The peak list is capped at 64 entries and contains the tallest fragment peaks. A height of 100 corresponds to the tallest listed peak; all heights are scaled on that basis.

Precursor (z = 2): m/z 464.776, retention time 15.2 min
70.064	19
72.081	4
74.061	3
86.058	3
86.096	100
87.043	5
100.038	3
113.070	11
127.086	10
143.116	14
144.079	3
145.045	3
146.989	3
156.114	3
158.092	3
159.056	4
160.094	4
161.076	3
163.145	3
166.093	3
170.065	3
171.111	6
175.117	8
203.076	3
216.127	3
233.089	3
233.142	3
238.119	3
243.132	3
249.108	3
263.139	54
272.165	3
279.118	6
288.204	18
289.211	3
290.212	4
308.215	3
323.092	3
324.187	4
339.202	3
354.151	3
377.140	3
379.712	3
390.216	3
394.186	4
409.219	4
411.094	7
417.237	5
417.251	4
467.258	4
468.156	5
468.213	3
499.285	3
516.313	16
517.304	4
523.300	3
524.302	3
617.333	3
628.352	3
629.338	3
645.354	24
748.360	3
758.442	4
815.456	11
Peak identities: y1 175.117 | y2 288.204 | y3 417.251 | y4 516.313 | y5 645.354 | y6 758.442 | y7 815.456 | b2 171.111 | y1-NH3 158.092 | y4-NH3 499.285 | a2 143.116 | IE internal 243.132 | imm. V 72.081 | imm. L/I 86.096
Putative peptide: LGIEVELR - 99%
Elemental formula: C41H73N11O13
Matched intensity: 46%
Bond coverage: 7 of 7
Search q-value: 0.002

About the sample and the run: Cleaved with trypsin. Mass spectrometer used: 6550 iFunnel Q-TOF LC/MS.